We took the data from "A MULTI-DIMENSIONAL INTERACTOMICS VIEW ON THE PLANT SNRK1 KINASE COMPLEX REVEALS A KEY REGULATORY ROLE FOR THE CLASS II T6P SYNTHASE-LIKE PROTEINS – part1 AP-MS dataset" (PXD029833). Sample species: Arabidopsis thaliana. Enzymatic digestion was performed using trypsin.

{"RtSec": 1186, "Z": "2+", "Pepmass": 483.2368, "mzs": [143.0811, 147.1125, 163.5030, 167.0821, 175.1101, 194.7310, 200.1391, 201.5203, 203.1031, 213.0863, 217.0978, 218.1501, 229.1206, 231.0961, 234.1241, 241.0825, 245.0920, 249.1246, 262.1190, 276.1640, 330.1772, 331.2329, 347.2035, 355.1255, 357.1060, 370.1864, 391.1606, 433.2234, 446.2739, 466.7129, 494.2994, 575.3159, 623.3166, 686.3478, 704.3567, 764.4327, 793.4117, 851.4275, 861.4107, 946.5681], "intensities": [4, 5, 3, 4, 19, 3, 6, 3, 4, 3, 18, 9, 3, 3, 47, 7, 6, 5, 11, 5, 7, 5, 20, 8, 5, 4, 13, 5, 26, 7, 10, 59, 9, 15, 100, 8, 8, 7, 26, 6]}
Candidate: NFEEVATR, very high, 99%
PTMs: none; Formula: C41H64N12O15; Precursor mass error: -2.4 ppm; Share of listed intensity explained: 62%; Bond coverage: 6 of 7; From protein: Peptidyl-prolyl cis-trans isomerase Pin1 (PIN1, Q9SL42); Position in protein: 58-65; Organism: Arabidopsis thaliana; Observed mass: 964.459 Da; Cleavage: one end was not made by the enzyme
Annotated peaks:
- 276.16: y2
- 347.20: y3
- 446.27: y4
- 575.32: y5
- 704.36: y6
- 851.43: y7
- 262.12: b2
- 391.16: b3
- 330.18: y3-NH3
- 686.35: y6-H2O
- 245.09: b2-NH3
- 234.12: a2
- 229.12: int EV